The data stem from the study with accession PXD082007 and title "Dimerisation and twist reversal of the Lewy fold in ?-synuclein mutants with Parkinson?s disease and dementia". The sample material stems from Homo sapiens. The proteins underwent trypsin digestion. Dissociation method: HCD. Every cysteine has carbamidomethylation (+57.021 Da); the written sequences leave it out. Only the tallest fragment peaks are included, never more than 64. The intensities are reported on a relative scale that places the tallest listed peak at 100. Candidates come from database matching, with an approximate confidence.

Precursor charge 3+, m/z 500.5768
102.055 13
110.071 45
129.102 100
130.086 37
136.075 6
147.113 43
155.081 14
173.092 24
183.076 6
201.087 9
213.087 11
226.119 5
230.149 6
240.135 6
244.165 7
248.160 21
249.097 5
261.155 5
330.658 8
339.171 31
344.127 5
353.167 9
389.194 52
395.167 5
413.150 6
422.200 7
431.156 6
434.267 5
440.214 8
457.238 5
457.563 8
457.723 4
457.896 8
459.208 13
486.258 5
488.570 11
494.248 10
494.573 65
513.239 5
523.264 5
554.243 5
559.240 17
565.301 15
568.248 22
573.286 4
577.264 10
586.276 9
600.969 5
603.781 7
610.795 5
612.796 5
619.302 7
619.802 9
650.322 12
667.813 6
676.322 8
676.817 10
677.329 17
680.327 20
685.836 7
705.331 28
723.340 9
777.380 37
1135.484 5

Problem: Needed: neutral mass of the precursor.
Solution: 1498.709 Da. Working: subtract the proton mass 1.00728 from the m/z, then multiply by 3.

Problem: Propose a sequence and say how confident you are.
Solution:
1. EAKEQHPDMSVTK, very strong

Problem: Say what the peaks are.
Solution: [(147.113, "y1"), (248.160, "y2"), (565.301, "y5"), (680.327, "y6"), (777.380, "y7"), (389.194, "y7^2"), (457.723, "y8^2"), (650.322, "y11^2"), (685.836, "y12^2"), (457.563, "y12^3"), (201.087, "b2"), (586.276, "b5"), (723.340, "b6"), (129.102, "y1-H2O"), (130.086, "y1-NH3"), (230.149, "y2-H2O"), (513.239, "y9-NH3^2"), (577.264, "y10-H2O^2"), (677.329, "y12-NH3^2"), (183.076, "b2-H2O"), (440.214, "b4-H2O"), (705.331, "b6-H2O"), (353.167, "b6-H2O^2"), (459.208, "b8-H2O^2"), (1135.484, "b10-H2O"), (568.248, "b10-H2O^2"), (102.055, "a1"), (173.092, "a2"), (494.573, "precursor-H2O^3"), (213.087, "internal PD"), (344.127, "internal PDM"), (395.167, "internal EQH"), (431.156, "internal PDMS"), (457.238, "internal AKEQ"), (523.264, "internal KEQH"), (110.071, "immonium H"), (457.896, "y12^3 13C")]